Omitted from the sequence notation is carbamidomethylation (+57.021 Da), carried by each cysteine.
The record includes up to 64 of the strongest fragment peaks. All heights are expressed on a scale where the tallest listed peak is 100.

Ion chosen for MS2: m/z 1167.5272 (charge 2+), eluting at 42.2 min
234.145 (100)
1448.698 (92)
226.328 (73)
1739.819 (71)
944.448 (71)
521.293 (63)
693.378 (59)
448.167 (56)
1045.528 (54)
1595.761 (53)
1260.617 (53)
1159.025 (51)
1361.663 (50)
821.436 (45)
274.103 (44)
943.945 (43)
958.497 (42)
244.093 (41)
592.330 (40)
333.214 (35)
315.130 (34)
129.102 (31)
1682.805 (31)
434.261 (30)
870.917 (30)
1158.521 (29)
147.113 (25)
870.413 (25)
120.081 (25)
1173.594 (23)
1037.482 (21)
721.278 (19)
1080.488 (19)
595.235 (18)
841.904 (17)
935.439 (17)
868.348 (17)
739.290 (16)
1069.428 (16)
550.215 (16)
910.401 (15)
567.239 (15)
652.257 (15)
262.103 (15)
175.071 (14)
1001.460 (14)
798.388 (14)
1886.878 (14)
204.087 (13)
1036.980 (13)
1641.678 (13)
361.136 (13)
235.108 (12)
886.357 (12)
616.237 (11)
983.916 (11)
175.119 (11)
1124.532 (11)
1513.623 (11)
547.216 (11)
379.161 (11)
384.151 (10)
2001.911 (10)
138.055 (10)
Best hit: SSSADFGSFSTSQSHQTASTVSK (prob. 0.99)
Modified residues: none | Molecular formula: C96H148N28O40 | Precursor error: -0.4 ppm | Cleavages seen: 21 of 22 | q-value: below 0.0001 | Protein: Arf-GAP domain and FG repeat-containing protein 1 (Agfg1, Q4KLH5) | Protein positions: 291-313 | Neutral mass: 2333.040 Da | Stretches of unproven order: none
Assignments: 147.113 y1 +K, 234.145 y2 +S, 333.214 y3 +V, 434.261 y4 +T, 521.293 y5 +S, 592.330 y6 +A, 693.378 y7 +T, 821.436 y8 +Q, 958.497 y9 +H, 1045.528 y10 +S, 1173.594 y11 +Q, 1260.617 y12 +S, 1361.663 y13 +T, 1448.698 y14 +S, 1595.761 y15 +F, 798.388 y15 2+, 1682.805 y16 +S, 841.904 y16 2+, 1739.819 y17 +G, 870.413 y17 2+, 1886.878 y18 +F, 943.945 y18 2+, 2001.911 y19 +D, 1001.460 y19 2+, 1036.980 y20 2+ +A, 1080.488 y21 2+ +S, 175.071 b2 +SS, 262.103 b3 +S, 448.167 b5 +AD, 595.235 b6 +F, 652.257 b7 +G, 739.290 b8 +S, 886.357 b9 +F, 1513.623 b15, 1641.678 b16 +Q, 129.102 y1-H2O, 935.439 y18-NH3 2+, 244.093 b3-H2O, 315.130 b4-H2O, 721.278 b8-H2O, 868.348 b9-H2O, 567.239 a6, 1158.521 precursor-H2O 2+, 1159.025 precursor-NH3 2+, 235.108 int(SF), 274.103 int(SAD), 361.136 int(SSAD), 379.161 int(GSFS), 120.081 immonium F, 870.917 y17 2+ M+1, 944.448 y18 2+ M+1, 1037.482 y20 2+ M+1

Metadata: This one is from Rattus norvegicus. Recorded for this sample: strain: Brown Norway; material: visual cortex; treatment: orchiectomy. Digestion: trypsin. The mass spectrometer was Orbitrap Exploris 480.